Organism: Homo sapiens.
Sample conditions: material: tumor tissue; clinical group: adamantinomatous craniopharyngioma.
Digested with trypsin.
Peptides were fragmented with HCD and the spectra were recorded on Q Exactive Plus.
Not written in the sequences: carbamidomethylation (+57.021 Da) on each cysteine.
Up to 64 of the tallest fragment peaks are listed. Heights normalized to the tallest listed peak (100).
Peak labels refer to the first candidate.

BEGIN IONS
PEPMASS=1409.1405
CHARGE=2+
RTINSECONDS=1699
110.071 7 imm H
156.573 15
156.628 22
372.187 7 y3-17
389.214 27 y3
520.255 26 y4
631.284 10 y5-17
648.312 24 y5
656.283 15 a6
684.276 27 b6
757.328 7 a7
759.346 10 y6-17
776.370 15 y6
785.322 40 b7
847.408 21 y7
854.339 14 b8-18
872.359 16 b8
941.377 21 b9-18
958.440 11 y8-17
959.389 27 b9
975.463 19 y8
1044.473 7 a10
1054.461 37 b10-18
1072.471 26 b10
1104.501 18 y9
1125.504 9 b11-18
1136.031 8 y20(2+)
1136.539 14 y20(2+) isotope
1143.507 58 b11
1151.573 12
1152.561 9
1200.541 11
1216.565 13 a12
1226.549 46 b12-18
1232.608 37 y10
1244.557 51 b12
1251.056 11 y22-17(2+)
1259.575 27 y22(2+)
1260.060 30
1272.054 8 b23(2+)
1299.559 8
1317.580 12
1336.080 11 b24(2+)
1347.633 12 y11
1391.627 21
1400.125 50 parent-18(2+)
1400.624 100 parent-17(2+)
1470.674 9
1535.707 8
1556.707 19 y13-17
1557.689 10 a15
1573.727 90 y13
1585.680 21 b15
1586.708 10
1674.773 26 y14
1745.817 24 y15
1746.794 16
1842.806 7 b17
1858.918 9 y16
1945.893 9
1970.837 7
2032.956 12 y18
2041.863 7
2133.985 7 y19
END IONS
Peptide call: AIN[Deamidated]SCHTSSLATPEDKEQAQQMNQK 85%
Molecular formula: C113H185N35O45S2
Calculated monoisotopic mass: 2816.2705 Da
Error: -1.4 ppm
Matched intensity: 84%
Neutral mass: 2816.266 Da